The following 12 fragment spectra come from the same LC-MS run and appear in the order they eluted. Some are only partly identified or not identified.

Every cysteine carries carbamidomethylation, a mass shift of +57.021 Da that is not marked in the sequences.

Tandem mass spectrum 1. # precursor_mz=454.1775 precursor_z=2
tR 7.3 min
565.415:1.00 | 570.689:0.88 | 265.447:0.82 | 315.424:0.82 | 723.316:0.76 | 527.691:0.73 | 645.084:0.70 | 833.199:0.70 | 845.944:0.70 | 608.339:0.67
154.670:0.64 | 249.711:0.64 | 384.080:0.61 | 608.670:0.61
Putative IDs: unidentified
Measured neutral mass: 906.340 Da

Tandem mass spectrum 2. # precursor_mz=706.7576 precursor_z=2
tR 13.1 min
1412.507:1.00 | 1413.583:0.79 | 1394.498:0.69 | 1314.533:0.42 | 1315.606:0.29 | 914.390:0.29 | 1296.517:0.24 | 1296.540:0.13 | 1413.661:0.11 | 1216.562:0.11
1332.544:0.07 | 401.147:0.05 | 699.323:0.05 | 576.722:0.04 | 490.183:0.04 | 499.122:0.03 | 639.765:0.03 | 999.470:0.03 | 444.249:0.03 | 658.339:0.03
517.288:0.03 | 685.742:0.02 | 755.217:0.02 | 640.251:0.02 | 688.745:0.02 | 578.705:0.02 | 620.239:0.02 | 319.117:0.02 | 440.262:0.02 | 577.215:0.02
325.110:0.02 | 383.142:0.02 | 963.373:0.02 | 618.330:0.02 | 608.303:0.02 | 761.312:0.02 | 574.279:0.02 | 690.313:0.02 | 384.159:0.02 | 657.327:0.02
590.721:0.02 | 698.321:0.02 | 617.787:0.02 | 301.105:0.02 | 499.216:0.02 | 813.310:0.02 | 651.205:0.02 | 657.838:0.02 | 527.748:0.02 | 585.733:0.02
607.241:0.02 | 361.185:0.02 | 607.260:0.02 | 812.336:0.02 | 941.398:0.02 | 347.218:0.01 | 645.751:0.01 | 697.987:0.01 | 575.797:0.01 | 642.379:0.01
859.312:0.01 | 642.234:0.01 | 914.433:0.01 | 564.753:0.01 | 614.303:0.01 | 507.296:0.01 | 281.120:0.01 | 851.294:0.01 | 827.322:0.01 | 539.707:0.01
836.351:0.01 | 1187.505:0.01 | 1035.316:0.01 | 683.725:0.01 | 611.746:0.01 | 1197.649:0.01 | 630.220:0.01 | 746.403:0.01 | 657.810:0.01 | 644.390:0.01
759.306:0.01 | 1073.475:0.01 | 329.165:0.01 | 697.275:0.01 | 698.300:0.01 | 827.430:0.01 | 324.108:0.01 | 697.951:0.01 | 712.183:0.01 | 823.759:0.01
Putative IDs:
#1 EMGT(ph)PGY(ph)RGER (very likely)
Precursor mass error: +1.0 ppm
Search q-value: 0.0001
Protein: Ribosomal protein uL30-like (RPL7L1, Q6DKI1)
Residues: 236-246
Taxon: Homo sapiens
Measured neutral mass: 1411.501 Da
Labelled peaks: y3 (361.185); y4 (517.288); y7 (914.390); y9^2 (576.722); y10^2 (642.234); b4 (499.122); y8-H3PO4^2 (499.216); b4-H3PO4 (401.147); b8-NH3 (1035.316); parent (1412.507)

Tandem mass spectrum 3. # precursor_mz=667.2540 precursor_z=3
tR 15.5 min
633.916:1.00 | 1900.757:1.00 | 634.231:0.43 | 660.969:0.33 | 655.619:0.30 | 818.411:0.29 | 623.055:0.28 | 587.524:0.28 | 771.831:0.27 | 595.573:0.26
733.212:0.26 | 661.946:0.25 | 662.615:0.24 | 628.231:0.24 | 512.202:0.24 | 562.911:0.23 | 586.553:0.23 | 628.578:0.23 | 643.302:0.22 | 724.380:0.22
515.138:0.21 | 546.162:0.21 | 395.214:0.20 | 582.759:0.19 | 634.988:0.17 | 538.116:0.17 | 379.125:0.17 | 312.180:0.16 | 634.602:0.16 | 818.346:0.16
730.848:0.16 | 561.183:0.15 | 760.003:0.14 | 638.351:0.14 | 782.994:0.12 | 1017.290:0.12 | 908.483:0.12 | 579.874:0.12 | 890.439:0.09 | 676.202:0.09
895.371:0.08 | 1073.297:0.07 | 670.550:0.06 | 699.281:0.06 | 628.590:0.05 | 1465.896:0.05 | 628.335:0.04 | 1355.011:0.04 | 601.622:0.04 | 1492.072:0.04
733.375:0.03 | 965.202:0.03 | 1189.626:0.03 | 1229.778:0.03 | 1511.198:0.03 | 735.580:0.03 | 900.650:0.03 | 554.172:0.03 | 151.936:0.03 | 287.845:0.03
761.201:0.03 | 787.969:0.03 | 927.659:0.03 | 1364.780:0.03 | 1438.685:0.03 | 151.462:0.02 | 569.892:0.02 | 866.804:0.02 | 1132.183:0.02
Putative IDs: no reliable match
Measured neutral mass: 1998.740 Da

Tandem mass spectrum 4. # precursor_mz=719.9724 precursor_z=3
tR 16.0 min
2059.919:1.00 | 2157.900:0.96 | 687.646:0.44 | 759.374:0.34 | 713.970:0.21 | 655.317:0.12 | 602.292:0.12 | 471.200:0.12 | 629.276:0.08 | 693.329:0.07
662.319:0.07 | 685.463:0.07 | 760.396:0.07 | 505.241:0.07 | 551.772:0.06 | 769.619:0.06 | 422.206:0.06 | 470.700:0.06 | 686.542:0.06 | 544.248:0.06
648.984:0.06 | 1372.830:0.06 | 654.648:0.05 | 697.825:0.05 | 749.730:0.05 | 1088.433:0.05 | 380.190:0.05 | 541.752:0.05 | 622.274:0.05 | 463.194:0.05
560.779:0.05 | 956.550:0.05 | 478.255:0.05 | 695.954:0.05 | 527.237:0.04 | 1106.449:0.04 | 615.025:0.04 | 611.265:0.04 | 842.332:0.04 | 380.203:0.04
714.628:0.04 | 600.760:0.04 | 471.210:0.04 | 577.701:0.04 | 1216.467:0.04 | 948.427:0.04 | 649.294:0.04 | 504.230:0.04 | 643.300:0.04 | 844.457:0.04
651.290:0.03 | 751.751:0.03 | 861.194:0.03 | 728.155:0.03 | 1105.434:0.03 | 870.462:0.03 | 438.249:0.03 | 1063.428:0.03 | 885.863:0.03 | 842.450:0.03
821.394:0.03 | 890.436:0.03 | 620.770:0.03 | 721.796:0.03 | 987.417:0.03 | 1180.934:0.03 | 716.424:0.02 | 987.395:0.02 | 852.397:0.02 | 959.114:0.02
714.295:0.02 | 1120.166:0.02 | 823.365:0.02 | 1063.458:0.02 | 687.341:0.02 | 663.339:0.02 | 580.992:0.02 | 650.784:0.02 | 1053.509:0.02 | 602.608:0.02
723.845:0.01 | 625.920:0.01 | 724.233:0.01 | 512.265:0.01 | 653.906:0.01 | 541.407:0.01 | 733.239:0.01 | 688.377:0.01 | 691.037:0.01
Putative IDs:
#1 SPPREGS(ph)QGELT(ph)PANSQSR (toss-up)
#2 S(ph)PPREGSQGELT(ph)PANSQSR (long shot)
Protein: COP9 signalosome complex subunit 1 (GPS1, Q13098)
Residues: 468-486
Taxon: Homo sapiens
Measured neutral mass: 2156.895 Da
Labelled peaks (top candidate): y6 (662.319); y7 (759.374); y7^2 (380.190); y8^2 (470.700); y9^2 (527.237); y17^2 (987.417); b4 (438.249); b10 (1105.434); y9-H3PO4^2 (478.255); y11-H2O^2 (611.265); b7-H3PO4 (693.329); b8-H3PO4 (821.394); b10-H3PO4^2 (504.230); b11-H3PO4^2 (560.779); b11-H2O^2 (600.760); b12-H3PO4^2 (651.290); parent-H2O^3 (713.970); parent-NH3^3 (714.295); parent (2157.900); parent-NH3^3 M+1 (714.628)

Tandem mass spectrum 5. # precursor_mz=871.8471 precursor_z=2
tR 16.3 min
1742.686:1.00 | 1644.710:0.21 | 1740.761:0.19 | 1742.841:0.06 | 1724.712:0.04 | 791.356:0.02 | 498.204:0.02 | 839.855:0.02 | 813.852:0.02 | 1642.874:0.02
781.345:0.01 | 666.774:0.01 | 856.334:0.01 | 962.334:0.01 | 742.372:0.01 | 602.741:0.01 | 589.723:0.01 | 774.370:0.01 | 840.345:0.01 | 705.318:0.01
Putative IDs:
#1 FM(ox)EQSRS(ph)PSVS(ph)PSK (long shot)
#2 FM(ox)EQSRS(ph)PSVSPS(ph)K (long shot)
#3 FM(ox)EQS(ph)RSPSVS(ph)PSK (long shot)
#4 FM(ox)EQS(ph)RSPSVSPS(ph)K (long shot)
Measured neutral mass: 1741.680 Da
Labelled peaks (top candidate): y4 (498.204); y7 (781.345); b7 (962.334); parent (1742.686)

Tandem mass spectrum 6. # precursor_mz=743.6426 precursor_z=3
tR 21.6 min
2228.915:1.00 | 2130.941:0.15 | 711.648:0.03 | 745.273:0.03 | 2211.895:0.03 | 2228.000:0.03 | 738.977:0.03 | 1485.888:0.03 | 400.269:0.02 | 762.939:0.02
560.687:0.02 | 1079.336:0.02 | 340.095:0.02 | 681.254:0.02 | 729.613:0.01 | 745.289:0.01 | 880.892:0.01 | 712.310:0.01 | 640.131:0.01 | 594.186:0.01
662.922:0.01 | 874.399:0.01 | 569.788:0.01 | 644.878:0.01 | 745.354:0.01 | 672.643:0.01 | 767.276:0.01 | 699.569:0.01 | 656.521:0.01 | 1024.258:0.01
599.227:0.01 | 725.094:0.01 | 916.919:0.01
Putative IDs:
#1 T(ph)ASETRS(ph)EGSEYEEIPKR (long shot)
#2 TAS(ph)ETRS(ph)EGSEYEEIPKR (long shot)
#3 T(ph)ASET(ph)RSEGSEYEEIPKR (long shot)
#4 T(ph)ASETRSEGS(ph)EYEEIPKR (long shot)
Measured neutral mass: 2227.906 Da
Labelled peaks (top candidate): y3 (400.269); y14^2 (880.892); b3 (340.095); b9 (1079.336); b11-H3PO4^2 (599.227); b13-H3PO4^2 (745.273); parent (2228.915)

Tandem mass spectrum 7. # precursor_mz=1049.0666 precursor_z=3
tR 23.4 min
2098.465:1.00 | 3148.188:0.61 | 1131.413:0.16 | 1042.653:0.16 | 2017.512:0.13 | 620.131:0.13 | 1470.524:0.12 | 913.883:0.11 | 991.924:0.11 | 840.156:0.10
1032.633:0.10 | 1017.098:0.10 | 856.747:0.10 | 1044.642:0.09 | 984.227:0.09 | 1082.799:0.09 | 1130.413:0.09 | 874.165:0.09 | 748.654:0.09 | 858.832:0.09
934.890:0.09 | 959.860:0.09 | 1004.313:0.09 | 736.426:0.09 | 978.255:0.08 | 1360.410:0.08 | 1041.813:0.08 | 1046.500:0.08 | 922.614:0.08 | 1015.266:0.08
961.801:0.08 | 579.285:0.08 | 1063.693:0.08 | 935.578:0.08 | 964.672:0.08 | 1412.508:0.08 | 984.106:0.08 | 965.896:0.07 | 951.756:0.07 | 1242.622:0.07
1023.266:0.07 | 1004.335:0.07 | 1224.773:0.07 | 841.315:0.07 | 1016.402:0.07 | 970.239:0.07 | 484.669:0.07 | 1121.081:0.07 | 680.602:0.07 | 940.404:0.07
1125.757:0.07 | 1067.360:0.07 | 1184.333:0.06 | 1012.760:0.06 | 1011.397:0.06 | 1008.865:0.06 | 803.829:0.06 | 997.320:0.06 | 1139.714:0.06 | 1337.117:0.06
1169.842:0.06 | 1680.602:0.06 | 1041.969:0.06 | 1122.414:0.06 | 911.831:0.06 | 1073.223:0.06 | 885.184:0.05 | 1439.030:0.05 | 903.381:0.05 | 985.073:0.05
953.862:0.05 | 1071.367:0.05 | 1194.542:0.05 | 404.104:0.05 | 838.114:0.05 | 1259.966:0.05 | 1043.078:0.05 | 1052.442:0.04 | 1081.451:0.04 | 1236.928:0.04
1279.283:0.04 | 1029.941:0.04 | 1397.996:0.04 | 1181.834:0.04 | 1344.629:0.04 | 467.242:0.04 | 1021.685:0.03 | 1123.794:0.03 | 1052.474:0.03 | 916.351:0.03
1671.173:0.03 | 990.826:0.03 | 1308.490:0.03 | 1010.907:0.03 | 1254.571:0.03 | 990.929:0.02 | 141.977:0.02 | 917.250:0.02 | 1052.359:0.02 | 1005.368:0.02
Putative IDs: not identified
Measured neutral mass: 3144.178 Da

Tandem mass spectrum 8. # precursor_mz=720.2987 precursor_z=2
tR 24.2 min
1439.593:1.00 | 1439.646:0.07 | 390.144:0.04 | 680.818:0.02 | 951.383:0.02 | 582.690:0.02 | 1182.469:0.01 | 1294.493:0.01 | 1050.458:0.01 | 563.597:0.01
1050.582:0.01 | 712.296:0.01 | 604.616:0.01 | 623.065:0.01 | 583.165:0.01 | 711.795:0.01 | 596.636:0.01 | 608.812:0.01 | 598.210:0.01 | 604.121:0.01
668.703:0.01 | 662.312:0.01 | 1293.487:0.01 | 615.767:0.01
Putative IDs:
#1 KESY(ph)SIYVY(ph)K (likely)
#2 KESYSIY(ph)VY(ph)K (long shot)
Measured neutral mass: 1438.583 Da
Labelled peaks (top candidate): y2 (390.144); y8 (1182.469); b7 (951.383); b8 (1050.458); b9 (1293.487); parent-NH3^2 (711.795); parent (1439.593); parent-NH3^2 M+1 (712.296); b9 M+1 (1294.493)

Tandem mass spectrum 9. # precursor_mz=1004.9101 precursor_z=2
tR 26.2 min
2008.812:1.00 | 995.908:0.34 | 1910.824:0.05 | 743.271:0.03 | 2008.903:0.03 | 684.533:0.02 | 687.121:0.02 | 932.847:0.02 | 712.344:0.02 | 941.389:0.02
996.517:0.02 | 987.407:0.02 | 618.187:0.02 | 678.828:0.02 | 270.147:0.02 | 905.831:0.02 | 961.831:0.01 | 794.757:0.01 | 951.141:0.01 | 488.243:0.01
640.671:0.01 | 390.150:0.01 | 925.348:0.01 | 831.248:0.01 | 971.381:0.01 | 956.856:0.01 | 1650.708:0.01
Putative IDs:
#1 ETGGTY(ph)HVILDESHY(ph)K (toss-up)
Measured neutral mass: 2007.806 Da
Labelled peaks: y5 (743.271); y7 (971.381); b8 (925.348); parent-H2O^2 (995.908); parent (2008.812)

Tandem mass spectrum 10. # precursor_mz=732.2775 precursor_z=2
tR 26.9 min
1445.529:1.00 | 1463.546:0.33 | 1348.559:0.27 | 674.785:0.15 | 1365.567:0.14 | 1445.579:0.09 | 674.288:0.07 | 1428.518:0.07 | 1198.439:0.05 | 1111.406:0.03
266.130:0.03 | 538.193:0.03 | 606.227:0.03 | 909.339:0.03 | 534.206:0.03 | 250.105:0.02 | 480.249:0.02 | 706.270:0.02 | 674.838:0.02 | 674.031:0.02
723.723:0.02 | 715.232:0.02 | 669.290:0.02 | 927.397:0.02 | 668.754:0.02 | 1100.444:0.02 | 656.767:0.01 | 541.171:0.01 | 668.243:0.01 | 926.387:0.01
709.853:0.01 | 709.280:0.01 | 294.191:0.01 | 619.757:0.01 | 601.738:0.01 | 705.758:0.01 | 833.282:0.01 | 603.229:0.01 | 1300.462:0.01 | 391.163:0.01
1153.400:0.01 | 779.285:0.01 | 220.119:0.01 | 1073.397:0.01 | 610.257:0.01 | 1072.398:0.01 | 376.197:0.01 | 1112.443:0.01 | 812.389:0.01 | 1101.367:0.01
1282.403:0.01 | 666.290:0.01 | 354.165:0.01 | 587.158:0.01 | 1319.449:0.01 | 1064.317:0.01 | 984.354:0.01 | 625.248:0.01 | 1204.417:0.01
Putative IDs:
#1 QHSSDS(ph)FDDAFK (very likely)
Precursor mass error: +0.2 ppm
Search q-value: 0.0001
Protein: Cap-specific mRNA (nucleoside-2'-O-)-methyltransferase 1 (CMTR1, Q8N1G2)
Residues: 61-72
Taxon: Homo sapiens
Measured neutral mass: 1462.540 Da
Labelled peaks: y4 (480.249); y7 (909.339); y9 (1111.406); y10 (1198.439); y11^2 (668.243); b2 (266.130); y8-H3PO4 (926.387); y10-H3PO4 (1100.444); b5-NH3 (538.193); b9-H2O^2 (541.171); b10-H3PO4 (1072.398); y8-H3PO4 M+1 (927.397); b10-H3PO4 M+1 (1073.397)

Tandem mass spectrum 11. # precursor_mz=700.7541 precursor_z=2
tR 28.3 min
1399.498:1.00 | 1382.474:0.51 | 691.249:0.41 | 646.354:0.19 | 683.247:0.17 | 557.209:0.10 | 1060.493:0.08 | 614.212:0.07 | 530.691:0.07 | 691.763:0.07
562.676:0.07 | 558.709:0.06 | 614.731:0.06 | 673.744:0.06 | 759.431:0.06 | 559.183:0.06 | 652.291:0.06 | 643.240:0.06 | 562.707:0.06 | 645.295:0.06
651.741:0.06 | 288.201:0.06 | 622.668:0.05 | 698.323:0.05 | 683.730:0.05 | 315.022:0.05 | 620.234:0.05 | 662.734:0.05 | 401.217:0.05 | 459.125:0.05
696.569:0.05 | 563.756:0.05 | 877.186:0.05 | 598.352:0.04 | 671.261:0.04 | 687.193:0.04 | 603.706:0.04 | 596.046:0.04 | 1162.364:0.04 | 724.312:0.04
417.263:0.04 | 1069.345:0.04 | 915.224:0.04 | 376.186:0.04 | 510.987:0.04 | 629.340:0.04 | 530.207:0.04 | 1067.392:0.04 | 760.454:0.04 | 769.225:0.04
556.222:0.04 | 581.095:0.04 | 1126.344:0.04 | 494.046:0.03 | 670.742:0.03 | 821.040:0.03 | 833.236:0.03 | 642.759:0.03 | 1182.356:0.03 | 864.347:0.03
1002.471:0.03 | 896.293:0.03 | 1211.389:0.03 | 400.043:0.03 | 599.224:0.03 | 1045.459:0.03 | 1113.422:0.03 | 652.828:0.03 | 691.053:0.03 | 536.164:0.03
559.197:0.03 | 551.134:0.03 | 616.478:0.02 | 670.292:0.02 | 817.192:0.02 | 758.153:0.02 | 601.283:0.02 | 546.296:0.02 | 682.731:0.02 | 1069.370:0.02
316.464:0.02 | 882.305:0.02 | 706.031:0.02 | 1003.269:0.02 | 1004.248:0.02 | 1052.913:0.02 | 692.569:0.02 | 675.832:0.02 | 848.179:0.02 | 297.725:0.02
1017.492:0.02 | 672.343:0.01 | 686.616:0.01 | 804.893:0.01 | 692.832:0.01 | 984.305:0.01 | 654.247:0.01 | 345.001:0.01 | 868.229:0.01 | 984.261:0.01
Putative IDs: no confident match
Measured neutral mass: 1399.494 Da

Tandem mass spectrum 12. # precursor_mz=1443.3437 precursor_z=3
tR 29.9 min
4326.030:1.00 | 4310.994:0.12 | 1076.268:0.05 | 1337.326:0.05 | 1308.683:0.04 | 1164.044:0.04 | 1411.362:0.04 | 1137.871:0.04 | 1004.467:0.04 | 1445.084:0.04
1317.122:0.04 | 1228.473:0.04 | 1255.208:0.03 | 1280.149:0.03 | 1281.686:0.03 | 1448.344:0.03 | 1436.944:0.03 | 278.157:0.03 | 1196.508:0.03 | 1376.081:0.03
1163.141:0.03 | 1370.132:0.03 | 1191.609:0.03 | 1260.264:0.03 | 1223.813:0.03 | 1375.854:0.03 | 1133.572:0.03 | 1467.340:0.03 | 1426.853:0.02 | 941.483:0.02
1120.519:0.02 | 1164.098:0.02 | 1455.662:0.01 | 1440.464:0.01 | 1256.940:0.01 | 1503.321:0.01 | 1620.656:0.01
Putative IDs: unknown
Measured neutral mass: 4327.009 Da

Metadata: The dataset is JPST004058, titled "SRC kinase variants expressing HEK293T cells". The sample material stems from Homo sapiens. The sample: strain: HEK293T; material: cell lysate; extract: TiO2 phosphopeptide enrichment. Peptides were produced with trypsin as the protease.